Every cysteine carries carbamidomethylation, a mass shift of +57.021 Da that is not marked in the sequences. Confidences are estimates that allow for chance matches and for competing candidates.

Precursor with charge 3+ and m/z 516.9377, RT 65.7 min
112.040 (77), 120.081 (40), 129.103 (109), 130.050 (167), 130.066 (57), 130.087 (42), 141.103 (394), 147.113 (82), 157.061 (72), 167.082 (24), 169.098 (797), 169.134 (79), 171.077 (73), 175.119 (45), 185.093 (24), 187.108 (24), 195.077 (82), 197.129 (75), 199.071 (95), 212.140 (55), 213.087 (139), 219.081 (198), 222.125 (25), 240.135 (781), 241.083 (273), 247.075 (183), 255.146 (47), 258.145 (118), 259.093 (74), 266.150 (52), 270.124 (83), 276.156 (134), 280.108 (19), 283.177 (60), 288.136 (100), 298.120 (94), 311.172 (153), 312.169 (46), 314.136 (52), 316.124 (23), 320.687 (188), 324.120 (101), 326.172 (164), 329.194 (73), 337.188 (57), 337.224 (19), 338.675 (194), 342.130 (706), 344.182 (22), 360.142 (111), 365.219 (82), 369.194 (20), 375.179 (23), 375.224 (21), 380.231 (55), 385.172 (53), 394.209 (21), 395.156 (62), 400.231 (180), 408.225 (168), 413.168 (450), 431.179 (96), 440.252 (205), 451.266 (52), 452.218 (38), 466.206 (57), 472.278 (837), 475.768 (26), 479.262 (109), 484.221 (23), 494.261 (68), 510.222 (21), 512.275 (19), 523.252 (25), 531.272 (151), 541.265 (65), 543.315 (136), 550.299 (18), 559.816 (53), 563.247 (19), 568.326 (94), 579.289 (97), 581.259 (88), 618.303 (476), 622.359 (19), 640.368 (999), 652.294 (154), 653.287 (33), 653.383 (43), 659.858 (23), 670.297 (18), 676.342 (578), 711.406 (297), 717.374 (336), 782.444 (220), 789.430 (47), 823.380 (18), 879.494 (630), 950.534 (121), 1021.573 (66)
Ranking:
  [+42.0106]-SETAPAAPAAPAPVEK [almost certain]
Monoisotopic mass: 1547.7831 Da
Matched intensity: 66%
Backbone bonds with an ion: 15 of 15
From protein: Histone H1.3 (H1-3, P43277)
Protein's organism: Mus musculus
Residues whose order the peaks leave open: none
Interpreted peaks: y1-H2O 129.103 | b1 130.050 | y1-NH3 130.087 | int. AP-CO 141.103 | y1 147.113 | int. AP 169.098 | int. PV-CO 169.134 | int. PV 197.129 | int. APA 240.135 | b2-H2O 241.083 | y2-H2O 258.145 | b2 259.093 | int. PAP 266.150 | y2 276.156 | int. APAA 311.172 | y6²⁺ 320.687 | int. PVE 326.172 | int. PAAP 337.188 | b3-H2O 342.130 | b3 360.142 | int. PAPV 365.219 | y3 375.224 | int. PAAPA 408.225 | b4-H2O 413.168 | b4 431.179 | y9²⁺ 440.252 | y4 472.278 | y10²⁺ 475.768 | int. PAAPAA 479.262 | int. PAPVE 494.261 | b5-H2O 510.222 | y5 543.315 | y12²⁺ 559.816 | b6-H2O 581.259 | y6-H2O 622.359 | y6 640.368 | b7-H2O 652.294 | y7 711.406 | y8 782.444 | y9 879.494 | y10 950.534 | y11 1021.573

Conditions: Sampled organism(s): Mus musculus. Recorded for this sample: strain: A20; tumor type: B cell lymphoma; extract: membrane-enriched fraction. Protease for the digest: trypsin. Instrument: Q Exactive; fragmentation: HCD.